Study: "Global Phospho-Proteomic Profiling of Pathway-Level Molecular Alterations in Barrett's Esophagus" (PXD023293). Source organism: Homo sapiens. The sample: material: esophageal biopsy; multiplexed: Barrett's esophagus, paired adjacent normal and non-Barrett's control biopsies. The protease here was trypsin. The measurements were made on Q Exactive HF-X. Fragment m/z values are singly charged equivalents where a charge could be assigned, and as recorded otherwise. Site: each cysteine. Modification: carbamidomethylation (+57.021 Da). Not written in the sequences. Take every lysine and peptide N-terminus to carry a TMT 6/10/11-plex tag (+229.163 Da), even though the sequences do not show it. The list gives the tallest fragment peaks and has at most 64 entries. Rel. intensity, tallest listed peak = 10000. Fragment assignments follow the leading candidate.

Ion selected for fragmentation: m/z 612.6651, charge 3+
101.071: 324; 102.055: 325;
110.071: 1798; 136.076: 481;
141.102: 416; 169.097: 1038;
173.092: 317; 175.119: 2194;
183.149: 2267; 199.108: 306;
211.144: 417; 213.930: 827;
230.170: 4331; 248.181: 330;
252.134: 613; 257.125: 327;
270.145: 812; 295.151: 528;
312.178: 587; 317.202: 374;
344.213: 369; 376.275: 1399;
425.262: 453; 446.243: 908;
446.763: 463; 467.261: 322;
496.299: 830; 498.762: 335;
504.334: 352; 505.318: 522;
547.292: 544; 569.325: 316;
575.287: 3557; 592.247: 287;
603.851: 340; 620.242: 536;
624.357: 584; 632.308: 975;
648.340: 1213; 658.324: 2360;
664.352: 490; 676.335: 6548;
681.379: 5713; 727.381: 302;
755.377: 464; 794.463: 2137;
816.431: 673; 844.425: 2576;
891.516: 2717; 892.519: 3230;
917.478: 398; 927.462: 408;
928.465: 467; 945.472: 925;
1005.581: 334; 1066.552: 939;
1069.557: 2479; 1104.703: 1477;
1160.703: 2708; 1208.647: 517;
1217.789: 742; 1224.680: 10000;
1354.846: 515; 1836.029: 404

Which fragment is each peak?
175.119: y1 +R; 312.178: y2 +H; 425.262: y3 +I; 496.299: y4 +A; 624.357: y5 +Q; 681.379: y6 +G; 794.463: y7 +I; 891.516: y8 +P; 317.202: b1 +S; 446.243: b2 +E; 575.287: b3 +E; 676.335: b4 +T; 844.425: b6 +PA; 945.472: b7 +T; 295.151: y2-NH3; 664.352: y6-NH3; 658.324: b4-H2O; 755.377: b5-H2O; 927.462: b7-H2O; 547.292: a3; 648.340: a4; 816.431: a6; 917.478: a7; 141.102: PA-CO internal; 169.097: PA internal; 173.092: AT internal; 183.149: PI-CO internal; 199.108: TP internal; 211.144: PI internal; 252.134: TPA-H2O internal; 257.125: GQA internal; 270.145: TPA internal; 467.261: PIGQA internal; 101.071: imm. Q; 102.055: imm. E; 110.071: imm. H; 230.170: whole tag; 928.465: b7-H2O iso1

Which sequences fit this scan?
SEETPATPIGQAIHR (0.99)

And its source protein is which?
Cytoplasmic dynein 1 heavy chain 1 (DYNC1H1, Q14204), residues 3975 to 3989.

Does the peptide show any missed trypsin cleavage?
There are none.

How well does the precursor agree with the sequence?
The m/z should be 612.6653 in theory, so the error is -0.3 ppm.